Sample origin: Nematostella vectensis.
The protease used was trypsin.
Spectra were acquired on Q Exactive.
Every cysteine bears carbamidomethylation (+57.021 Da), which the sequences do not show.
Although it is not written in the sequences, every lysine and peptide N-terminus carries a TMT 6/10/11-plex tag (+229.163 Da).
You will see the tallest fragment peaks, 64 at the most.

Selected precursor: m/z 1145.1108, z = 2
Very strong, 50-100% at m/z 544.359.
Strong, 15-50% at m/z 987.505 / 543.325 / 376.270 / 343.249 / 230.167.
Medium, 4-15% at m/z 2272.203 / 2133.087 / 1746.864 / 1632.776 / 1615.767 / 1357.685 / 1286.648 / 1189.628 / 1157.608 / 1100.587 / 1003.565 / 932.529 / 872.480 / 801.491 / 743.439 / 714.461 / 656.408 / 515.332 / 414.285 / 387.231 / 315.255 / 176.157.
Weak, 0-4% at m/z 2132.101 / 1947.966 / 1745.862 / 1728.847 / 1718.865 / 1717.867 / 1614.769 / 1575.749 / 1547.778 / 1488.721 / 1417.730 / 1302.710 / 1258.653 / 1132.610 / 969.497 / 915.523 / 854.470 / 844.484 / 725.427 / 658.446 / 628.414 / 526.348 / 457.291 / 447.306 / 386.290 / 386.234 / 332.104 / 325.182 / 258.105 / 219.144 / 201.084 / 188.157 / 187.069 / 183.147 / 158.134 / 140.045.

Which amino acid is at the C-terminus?
Residue: lysine (K).

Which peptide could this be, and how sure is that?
{"LAELSEDLGEAMSGIPAK": "fairly high, 90%"}

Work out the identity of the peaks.
187.069 int(GE), 201.084 int(AE), 230.167 intact tag, 258.105 int(GEA), 315.255 a1, 332.104 int(SED), 343.249 b1, 376.270 y1, 386.290 a2, 414.285 b2, 447.306 y2, 515.332 a3, 526.348 y3-H2O, 543.325 b3, 544.359 y3, 628.414 a4, 656.408 b4, 714.461 y5, 725.427 b5-H2O, 743.439 b5, 801.491 y6, 844.484 a6, 854.470 b6-H2O, 872.480 b6, 932.529 y7, 969.497 b7-H2O, 987.505 b7, 1003.565 y8, 1100.587 b8, 1132.610 y9, 1157.608 b9, 1189.628 y10, 1258.653 a10, 1286.648 b10, 1302.710 y11, 1357.685 b11, 1417.730 y12, 1488.721 b12, 1575.749 b13, 1614.769 b14-H2O, 1632.776 b14, 1717.867 a15, 1745.862 b15